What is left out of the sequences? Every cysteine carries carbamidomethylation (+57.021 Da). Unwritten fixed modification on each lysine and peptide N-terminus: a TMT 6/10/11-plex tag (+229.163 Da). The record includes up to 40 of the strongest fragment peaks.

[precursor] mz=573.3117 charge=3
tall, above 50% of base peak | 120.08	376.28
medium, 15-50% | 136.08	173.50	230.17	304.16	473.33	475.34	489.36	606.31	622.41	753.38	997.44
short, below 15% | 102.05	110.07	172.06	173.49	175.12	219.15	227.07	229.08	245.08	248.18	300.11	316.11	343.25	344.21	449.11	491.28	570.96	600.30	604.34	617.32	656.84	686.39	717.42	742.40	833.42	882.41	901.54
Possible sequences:
#1 NFDFEDVFVK, high, 99%
Calculated mass: 1716.9129 Da | Mass error: +0.2 ppm | Intensity explained: 57% | Observed mass: 1716.913 Da
Matched peaks: 102.05 [immonium E], 120.08 [immonium F], 227.07 [ED-H2O internal], 230.17 [whole tag], 245.08 [ED internal], 344.21 [b1+], 376.28 [y1+], 475.34 [y2+], 491.28 [b2+], 606.31 [b3+], 622.41 [y3+], 753.38 [b4+], 882.41 [b5+], 997.44 [b6+]

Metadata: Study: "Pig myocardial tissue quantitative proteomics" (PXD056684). The sample derives from Sus scrofa domesticus. Conditions of this sample: strain: Large White; material: myocardial tissue. Digestion of the proteins employed trypsin. Note that the data were acquired on Orbitrap Fusion with HCD fragmentation.